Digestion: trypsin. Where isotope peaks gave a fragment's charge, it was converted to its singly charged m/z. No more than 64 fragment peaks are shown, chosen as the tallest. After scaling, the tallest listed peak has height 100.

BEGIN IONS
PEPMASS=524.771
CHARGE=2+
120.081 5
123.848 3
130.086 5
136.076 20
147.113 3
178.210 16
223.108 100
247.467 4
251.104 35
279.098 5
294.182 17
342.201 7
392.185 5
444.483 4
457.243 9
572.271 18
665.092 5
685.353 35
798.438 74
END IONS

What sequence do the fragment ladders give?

For precursor m/z 524.771 and charge 2+: neutral mass 1047.527 Da.

y ladder, read from the C-terminal end, beginning with water plus a proton (19.018):
y1 147.113: +128.095 = K
y2 294.182: +147.069 = F
y3 457.243: +163.061 = Y
y4 572.271: +115.028 = D
y5 685.353: +113.082 = L/I
y6 798.438: +113.085 = L/I
The whole peptide (MH+) lies 250.10 above the last y ion, matching a mass that would fit S + Y

So far the sequence reads [250.10 Da]LLDYFK, with masses in place of the unread parts. Each L may be isoleucine.

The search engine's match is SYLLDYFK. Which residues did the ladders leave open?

Gap 250.10 -> SY (250.095)
Whole peptide: calculated 1047.528 Da, measured 1047.527.

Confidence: firm, 99%
Annotation:
immonium F	120.081
y1-NH3	130.086
immonium Y	136.076
y1	147.113
a2	223.108
b2	251.104
int(DY)	279.098
y2	294.182
int(LLD)	342.201
y3	457.243
y4	572.271
y5	685.353
y6	798.438